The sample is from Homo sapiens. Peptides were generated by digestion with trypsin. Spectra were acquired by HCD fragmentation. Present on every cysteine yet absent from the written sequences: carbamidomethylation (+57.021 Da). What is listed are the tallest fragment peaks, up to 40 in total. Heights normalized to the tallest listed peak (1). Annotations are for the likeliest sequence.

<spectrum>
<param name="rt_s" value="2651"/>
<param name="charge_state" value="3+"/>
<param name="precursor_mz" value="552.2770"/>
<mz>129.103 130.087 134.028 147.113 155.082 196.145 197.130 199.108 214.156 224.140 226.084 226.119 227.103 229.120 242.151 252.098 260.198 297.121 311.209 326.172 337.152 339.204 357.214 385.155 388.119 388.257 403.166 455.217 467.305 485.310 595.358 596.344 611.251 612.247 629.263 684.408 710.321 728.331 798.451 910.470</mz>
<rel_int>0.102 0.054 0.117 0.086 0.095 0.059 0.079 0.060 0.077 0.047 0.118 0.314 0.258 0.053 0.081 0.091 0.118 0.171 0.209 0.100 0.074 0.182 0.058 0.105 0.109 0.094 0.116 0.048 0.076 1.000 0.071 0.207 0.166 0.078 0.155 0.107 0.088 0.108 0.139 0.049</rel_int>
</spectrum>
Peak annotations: 147.113 y1 +K, 260.198 y2 +L, 388.257 y4 +GA, 485.310 y5 +P, 684.408 y7 +AQ, 798.451 y8 +N, 403.166 b3 +Q[Deamidated]IC, 629.263 b5 +PE, 728.331 b6 +V, 129.103 y1-H2O, 130.087 y1-NH3, 596.344 y6-NH3, 910.470 y9-NH3, 385.155 b3-H2O, 611.251 b5-H2O, 710.321 b6-H2O, 155.082 internal-PG, 199.108 internal-PE-CO, 226.119 internal-QP, 227.103 internal-PE, 229.120 internal-EV, 242.151 internal-GAL, 326.172 internal-PEV, 339.204 internal-PGAL, 455.217 internal-PEVE
Possible identities: {"Q[Deamidated]ICPEVENAQPGALK": "confident"}
Mods: deamidation on Q1; Theoretical neutral mass: 1653.8032 Da; Error: +3.6 ppm; Intensity explained: 73%; Backbone bonds with an ion: 9 of 14; Protein match: Medium-chain acyl-CoA ligase ACSF2, mitochondrial (ACSF2, Q96CM8); Location: 192-206; Species: Homo sapiens